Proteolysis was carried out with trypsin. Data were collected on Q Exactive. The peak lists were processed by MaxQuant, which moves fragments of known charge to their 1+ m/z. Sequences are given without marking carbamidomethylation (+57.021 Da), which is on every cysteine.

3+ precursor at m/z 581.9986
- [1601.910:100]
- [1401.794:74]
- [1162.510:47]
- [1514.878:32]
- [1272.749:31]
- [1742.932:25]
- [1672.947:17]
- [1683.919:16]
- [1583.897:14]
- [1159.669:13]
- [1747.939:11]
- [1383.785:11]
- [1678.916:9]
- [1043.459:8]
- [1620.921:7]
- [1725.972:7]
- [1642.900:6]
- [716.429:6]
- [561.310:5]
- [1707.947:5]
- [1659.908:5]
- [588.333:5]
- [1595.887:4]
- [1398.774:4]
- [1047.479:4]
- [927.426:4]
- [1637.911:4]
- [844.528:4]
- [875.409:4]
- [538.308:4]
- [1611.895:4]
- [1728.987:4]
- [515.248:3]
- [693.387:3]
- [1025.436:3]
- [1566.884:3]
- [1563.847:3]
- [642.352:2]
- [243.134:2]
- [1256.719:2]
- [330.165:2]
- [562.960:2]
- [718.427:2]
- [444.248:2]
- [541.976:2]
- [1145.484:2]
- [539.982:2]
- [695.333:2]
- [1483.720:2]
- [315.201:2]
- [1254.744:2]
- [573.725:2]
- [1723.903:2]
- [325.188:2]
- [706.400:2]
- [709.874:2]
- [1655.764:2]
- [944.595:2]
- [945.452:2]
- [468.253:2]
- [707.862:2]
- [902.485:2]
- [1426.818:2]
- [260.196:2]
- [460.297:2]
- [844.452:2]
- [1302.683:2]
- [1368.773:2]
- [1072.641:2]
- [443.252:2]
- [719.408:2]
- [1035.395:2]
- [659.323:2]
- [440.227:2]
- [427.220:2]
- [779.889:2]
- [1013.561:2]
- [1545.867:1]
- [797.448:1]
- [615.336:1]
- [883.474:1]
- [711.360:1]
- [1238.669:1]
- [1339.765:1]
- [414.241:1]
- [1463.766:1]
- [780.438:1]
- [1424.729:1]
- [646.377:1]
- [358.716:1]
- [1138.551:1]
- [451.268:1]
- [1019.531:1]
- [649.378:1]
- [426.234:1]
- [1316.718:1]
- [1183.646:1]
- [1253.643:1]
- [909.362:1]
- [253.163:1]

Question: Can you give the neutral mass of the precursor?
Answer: Mass (neutral) 1742.974 Da, computed as (m/z − 1.00728) × 3.

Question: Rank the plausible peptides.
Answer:
- AASLELSEVKKELQAK [high]

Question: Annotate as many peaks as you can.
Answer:
243.13 internal LE
325.19 b4-H2O
330.17 internal SLE
358.72 y6++
443.25 internal SLEL
444.25 internal SEVK
588.33 y5
716.43 y6
844.53 y7
1072.64 y9
1159.67 y10
1254.74 y11-H2O
1272.75 y11
1383.79 y12-H2O
1398.77 b13
1401.79 y12
1514.88 y13
1583.90 y14-H2O
1601.91 y14
1672.95 y15

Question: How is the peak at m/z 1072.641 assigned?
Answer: mz=1072.641; ion=y9; description=the last 9 residues (EVKKELQAK), charge 1+

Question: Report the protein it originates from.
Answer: Golgin subfamily A member 3 (GOLGA3, Q08378), residues 1211 to 1226.